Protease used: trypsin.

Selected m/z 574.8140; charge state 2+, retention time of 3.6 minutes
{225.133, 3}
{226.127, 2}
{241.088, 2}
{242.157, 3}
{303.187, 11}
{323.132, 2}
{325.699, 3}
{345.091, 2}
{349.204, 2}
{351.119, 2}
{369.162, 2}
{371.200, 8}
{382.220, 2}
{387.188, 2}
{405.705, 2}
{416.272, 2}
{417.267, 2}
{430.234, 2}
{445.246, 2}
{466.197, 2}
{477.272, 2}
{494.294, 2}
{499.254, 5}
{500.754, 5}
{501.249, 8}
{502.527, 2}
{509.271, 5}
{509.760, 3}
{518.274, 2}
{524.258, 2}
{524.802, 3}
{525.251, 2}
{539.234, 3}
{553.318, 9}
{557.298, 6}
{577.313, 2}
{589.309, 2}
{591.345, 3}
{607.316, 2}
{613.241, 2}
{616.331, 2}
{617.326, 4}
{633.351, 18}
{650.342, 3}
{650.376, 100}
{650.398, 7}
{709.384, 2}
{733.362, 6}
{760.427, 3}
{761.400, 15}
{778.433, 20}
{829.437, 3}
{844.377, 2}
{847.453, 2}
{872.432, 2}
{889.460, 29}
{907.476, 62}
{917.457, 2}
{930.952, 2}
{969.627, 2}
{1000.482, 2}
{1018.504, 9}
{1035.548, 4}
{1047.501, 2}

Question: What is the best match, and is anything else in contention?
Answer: LQEQPHIQR
Certainty: confident
Competing matches: none in contention

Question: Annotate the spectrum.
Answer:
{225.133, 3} ?
{226.127, 2} ?
{241.088, 2} ?
{242.157, 3} ?
{303.187, 11} ?
{323.132, 2} ?
{325.699, 3} ?
{345.091, 2} ?
{349.204, 2} ?
{351.119, 2} ?
{369.162, 2} ?
{371.200, 8} b3
{382.220, 2} ?
{387.188, 2} ?
{405.705, 2} ?
{416.272, 2} ?
{417.267, 2} ?
{430.234, 2} ?
{445.246, 2} ?
{466.197, 2} ?
{477.272, 2} ?
{494.294, 2} ?
{499.254, 5} b4
{500.754, 5} ?
{501.249, 8} ?
{502.527, 2} ?
{509.271, 5} y8-H2O^2
{509.760, 3} y8-NH3^2
{518.274, 2} y8^2
{524.258, 2} ?
{524.802, 3} ?
{525.251, 2} ?
{539.234, 3} ?
{553.318, 9} y4
{557.298, 6} ?
{577.313, 2} ?
{589.309, 2} ?
{591.345, 3} ?
{607.316, 2} ?
{613.241, 2} ?
{616.331, 2} ?
{617.326, 4} ?
{633.351, 18} y5-NH3
{650.342, 3} ?
{650.376, 100} y5
{650.398, 7} ?
{709.384, 2} ?
{733.362, 6} b6
{760.427, 3} ?
{761.400, 15} y6-NH3
{778.433, 20} y6
{829.437, 3} b7-NH3
{844.377, 2} ?
{847.453, 2} ?
{872.432, 2} ?
{889.460, 29} y7-H2O
{907.476, 62} y7
{917.457, 2} ?
{930.952, 2} ?
{969.627, 2} ?
{1000.482, 2} ?
{1018.504, 9} y8-NH3
{1035.548, 4} y8
{1047.501, 2} ?

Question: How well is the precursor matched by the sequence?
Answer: The theoretical m/z is 574.8122, which gives an error of +3.2 ppm.